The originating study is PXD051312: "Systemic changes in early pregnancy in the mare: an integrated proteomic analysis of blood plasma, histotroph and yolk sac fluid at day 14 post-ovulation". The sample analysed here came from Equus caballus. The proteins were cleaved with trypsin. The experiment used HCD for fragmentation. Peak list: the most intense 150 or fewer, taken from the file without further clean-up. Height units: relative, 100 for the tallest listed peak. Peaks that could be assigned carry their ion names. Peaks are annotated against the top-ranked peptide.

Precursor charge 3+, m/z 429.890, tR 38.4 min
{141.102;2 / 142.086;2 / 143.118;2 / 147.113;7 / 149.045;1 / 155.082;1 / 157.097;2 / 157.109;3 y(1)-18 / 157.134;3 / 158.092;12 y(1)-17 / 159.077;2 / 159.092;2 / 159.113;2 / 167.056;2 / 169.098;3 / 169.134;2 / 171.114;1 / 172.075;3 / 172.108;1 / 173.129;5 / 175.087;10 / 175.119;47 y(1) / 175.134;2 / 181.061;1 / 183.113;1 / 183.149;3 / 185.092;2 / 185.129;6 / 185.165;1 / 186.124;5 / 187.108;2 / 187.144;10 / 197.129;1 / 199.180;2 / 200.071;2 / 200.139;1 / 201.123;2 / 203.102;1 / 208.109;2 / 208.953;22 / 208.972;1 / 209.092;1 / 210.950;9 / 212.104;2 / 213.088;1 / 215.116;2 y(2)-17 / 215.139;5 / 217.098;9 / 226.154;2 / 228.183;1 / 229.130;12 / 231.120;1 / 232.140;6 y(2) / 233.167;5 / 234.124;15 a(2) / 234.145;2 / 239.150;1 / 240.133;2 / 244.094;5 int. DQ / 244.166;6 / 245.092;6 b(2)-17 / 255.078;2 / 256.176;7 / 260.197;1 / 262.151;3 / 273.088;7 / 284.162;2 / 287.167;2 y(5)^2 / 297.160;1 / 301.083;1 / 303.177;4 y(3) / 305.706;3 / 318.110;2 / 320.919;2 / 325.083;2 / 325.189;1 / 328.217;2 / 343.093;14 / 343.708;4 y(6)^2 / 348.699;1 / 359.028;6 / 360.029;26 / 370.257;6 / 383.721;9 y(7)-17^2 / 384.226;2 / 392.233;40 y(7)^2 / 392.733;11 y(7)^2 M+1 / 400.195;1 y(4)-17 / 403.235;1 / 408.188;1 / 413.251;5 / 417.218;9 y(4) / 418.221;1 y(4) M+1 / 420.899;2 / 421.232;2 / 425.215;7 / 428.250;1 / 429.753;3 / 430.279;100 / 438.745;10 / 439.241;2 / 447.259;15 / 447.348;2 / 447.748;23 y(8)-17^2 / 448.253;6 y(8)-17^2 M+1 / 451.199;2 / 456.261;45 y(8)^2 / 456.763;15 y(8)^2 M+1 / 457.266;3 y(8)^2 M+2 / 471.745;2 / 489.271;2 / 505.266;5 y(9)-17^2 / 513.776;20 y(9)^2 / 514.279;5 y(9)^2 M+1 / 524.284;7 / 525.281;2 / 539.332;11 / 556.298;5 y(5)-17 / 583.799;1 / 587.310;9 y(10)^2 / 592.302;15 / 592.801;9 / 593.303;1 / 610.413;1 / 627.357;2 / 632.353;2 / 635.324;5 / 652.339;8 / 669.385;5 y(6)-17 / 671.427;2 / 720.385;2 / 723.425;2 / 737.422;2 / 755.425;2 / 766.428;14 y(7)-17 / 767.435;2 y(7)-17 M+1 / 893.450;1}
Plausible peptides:
  NFDQPLRNAGR (prob. 99%)
PTMs: none | Intensity explained: 40% | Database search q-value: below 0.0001 | Protein's organism: Equus caballus | Stretches of unproven order: none